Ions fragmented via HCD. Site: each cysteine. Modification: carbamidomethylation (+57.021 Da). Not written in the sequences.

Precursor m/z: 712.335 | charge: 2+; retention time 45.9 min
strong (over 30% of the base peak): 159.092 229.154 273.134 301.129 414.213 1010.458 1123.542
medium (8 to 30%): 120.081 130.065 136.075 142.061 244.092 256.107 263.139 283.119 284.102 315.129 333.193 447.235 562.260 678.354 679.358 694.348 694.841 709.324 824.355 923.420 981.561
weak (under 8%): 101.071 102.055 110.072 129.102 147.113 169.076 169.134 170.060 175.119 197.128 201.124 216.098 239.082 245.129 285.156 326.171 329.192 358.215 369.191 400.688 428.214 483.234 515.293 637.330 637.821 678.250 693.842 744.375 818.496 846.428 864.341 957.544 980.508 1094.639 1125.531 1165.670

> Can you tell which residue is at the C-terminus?
Residue: lysine (K).

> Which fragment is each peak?
273.134 is a2, 1010.458 is y8, 301.129 is b2, 1123.542 is y9, 159.092 is immonium W, 414.213 is b3, 120.081 is immonium F, 824.355 is y6, 284.102 is b2-NH3, 709.324 is y5, 923.420 is y7, 447.235 is y3, 333.193 is y2, 283.119 is b2-H2O, 562.260 is y4, 201.124 is internal LS, 129.102 is y1-H2O, 147.113 is y1, 483.234 is b4-H2O

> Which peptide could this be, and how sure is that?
{"NWLSVDFN(deam)NWK": "98%"}